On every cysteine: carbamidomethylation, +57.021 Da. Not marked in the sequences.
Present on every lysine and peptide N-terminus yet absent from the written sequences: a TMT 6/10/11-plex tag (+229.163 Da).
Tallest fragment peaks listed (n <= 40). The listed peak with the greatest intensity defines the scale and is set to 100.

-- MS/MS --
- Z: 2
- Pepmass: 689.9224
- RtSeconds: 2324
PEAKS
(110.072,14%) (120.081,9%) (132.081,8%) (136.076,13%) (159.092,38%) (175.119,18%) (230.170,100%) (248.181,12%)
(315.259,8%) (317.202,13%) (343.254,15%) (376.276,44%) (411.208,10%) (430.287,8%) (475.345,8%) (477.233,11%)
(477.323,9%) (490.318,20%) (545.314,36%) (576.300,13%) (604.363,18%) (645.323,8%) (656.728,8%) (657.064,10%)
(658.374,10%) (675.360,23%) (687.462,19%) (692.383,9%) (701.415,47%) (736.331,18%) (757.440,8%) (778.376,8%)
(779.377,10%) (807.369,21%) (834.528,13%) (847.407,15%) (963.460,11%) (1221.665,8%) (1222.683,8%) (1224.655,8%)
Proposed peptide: SIDFPLTK
How sure: 0.99
Explained intensity: 38%
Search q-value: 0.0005
Protein match: CAAX prenyl protease 1 homolog (ZMPSTE24, O75844)
Location: 244-251
Residues whose order the peaks leave open: P5-L6
Identified fragments: y1 (376.276); y2 (477.323); y4 (687.462); y5 (834.528); b1 (317.202); b2 (430.287); b3 (545.314); b4 (692.383); immonium F (120.081); cleaved tag (230.170)

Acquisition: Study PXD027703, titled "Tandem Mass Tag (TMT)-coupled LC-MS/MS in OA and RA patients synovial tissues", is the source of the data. In terms of species, the sample is from Homo sapiens. Sample details: run type: fraction series; material: synovial tissue; mixed groups: rheumatoid arthritis pools and osteoarthritis pools; extract: high pH reversed-phase peptide fraction. The proteins underwent trypsin digestion. Mass spectrometer: Q Exactive. Fragmentation method: HCD.